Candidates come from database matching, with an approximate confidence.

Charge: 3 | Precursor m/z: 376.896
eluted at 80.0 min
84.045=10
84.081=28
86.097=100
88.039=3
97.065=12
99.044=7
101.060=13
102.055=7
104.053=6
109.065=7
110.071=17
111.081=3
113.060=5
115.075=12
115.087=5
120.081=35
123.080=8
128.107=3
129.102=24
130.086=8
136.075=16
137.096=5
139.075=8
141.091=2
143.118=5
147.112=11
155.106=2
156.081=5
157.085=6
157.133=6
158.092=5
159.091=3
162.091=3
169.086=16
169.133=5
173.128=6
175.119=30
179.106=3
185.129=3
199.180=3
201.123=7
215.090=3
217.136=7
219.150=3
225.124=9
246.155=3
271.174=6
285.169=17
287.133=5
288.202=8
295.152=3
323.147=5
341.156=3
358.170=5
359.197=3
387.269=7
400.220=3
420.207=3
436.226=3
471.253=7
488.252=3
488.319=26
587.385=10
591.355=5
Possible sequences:
1. LATNAAVTVLR (0.99)
Mods: none
Formula: C49H89N15O15
Monoisotopic mass: 1127.6663 Da
Intensity explained: 36%
Bonds covered: 8 of 10
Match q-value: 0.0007
Precursor neutral mass: 1127.666 Da
Peak labels: 86.097 Imm-L/I | 157.133 a2 | 158.092 y1-NH3 | 175.119 y1 | 185.129 b2 | 271.174 y2-NH3 | 287.133 internal-ATN | 288.202 y2 | 358.170 internal-ATNA | 387.269 y3 | 400.220 b4 | 471.253 b5 | 488.319 y4 | 587.385 y5

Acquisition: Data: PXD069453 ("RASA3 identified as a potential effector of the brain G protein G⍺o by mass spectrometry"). In terms of species, the sample is from Mus musculus. Sample details: material: whole brain lysate immunoprecipitate; treatment: control IgG IP; extract: gel plug in-gel tryptic digest. Proteolysis was carried out with trypsin. The measurements were made on Q Exactive Plus.